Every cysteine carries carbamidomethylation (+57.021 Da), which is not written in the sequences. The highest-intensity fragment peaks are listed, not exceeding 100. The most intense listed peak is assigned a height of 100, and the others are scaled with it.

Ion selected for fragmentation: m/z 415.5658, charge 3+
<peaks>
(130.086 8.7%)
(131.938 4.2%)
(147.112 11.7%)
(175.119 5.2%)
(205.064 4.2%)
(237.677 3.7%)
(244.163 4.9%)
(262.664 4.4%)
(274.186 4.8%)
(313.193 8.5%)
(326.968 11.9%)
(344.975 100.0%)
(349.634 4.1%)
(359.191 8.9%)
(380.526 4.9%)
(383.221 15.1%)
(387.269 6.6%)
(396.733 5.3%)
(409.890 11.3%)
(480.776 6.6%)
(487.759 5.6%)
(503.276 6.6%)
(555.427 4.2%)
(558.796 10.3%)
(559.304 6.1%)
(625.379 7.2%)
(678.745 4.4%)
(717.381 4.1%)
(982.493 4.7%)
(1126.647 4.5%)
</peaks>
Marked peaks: 147.112 = y1 | 503.276 = y5 | 717.381 = y7 | 359.191 = y7++ | 487.759 = y9++ | 558.796 = y11++ | 130.086 = y1-NH3 | 409.890 = p-NH3+++
Peptide call: KAAKEDVDAAVK (prob. 0.90)
Modified residues: none
Elemental formula: C53H93N15O19
Monoisotopic mass: 1243.6772 Da
Precursor mass error: -1.3 ppm
Intensity explained: 23%
Bonds covered: 5 of 11

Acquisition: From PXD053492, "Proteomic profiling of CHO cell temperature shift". Source species: Cricetulus griseus. Experimental condition: strain: CHO-K1 (monoclonal antibody producing); material: cells; medium: SFM-II; treatment: temperature shift to 31 °C. The proteins were cleaved with trypsin. Fragmentation was carried out by HCD, with Orbitrap Eclipse as the instrument.